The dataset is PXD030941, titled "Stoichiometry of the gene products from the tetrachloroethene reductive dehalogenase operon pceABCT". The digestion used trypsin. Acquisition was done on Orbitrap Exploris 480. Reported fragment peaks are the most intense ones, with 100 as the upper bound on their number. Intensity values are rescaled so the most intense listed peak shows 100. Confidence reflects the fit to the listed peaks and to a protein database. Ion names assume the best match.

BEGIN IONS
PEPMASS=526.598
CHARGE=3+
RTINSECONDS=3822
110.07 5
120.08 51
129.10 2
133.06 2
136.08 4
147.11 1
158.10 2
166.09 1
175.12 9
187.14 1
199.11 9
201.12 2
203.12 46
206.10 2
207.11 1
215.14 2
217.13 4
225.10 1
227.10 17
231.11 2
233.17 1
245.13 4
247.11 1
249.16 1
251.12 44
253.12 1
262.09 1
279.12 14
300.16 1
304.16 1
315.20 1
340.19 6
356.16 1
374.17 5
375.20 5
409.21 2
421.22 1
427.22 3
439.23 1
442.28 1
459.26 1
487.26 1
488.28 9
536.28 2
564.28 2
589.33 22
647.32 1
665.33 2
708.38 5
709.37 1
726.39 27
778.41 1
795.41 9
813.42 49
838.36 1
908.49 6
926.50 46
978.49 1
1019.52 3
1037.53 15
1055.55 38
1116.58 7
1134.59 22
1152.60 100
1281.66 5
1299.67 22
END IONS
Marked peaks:
mz,ion
1152.60,y(10)+
120.08,imm F
813.42,y(7)+
926.50,y(8)+
251.12,a(2)+
1055.55,y(9)+
726.39,y(6)+
589.33,y(5)+
1299.67,y(11)+
1134.59,y(10)-H2O+
227.10,internal-PE
1037.53,y(9)-H2O+
279.12,b(2)+
175.12,y(1)+
795.41,y(7)-H2O+
199.11,internal-PE-CO
488.28,y(4)+
908.49,y(8)-H2O+
340.19,internal-PEL
708.38,y(6)-H2O+
375.20,y(3)+
374.17,internal-FPE
1281.66,y(11)-H2O+
110.07,imm H
217.13,internal-FP-CO
245.13,internal-FP
427.22,internal-PELS
564.28,internal-PELSH
665.33,internal-PELSHT
215.14,internal-TI
201.12,internal-LS
187.14,internal-TI-CO
225.10,internal-SH
304.16,y(2)+
439.23,internal-LSHT
487.26,internal-FPEL
356.16,internal-FPE-H2O
Best match: FMFPELSHTIAER (prob. 99%)
Cleavages seen: 11 of 12; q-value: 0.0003; Precursor neutral mass: 1576.772 Da